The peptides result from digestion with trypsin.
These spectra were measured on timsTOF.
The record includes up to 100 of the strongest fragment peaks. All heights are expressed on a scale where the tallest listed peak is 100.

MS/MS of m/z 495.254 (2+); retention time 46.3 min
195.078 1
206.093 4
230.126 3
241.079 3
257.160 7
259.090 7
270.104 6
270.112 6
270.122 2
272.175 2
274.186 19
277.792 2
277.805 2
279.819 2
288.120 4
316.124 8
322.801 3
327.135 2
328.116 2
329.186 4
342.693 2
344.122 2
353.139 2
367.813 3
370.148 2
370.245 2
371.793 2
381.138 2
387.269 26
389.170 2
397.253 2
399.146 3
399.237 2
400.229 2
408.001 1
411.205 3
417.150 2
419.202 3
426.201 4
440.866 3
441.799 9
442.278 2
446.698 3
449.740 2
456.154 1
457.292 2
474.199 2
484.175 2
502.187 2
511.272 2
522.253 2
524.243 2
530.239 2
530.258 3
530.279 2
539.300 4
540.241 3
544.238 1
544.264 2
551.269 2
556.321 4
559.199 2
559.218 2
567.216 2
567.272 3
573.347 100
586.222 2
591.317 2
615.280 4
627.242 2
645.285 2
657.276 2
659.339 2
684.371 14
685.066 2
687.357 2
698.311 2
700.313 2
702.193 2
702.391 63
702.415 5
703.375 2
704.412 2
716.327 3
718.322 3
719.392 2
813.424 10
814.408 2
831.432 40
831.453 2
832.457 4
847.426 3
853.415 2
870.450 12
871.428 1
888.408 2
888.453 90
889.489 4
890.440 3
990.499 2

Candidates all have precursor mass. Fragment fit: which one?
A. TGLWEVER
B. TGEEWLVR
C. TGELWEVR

Best fit: B
Match counts for b and y ions: 2 for A, 8 for B and 6 for C.

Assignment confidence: 0.99
Annotated peaks:
241.08: int. EE-H2O
257.16: y2-NH3
259.09: int. EE
274.19: y2
288.12: b3
342.69: y5-H2O++
370.25: y3-NH3
387.27: y3
399.15: b4-H2O
399.24: int. WLV
502.19: int. GEEW
556.32: y4-NH3
573.35: y4
698.31: b6-H2O
702.39: y5
716.33: b6
813.42: y6-H2O
814.41: y6-NH3
831.43: y6
870.45: y7-H2O
871.43: y7-NH3
888.45: y7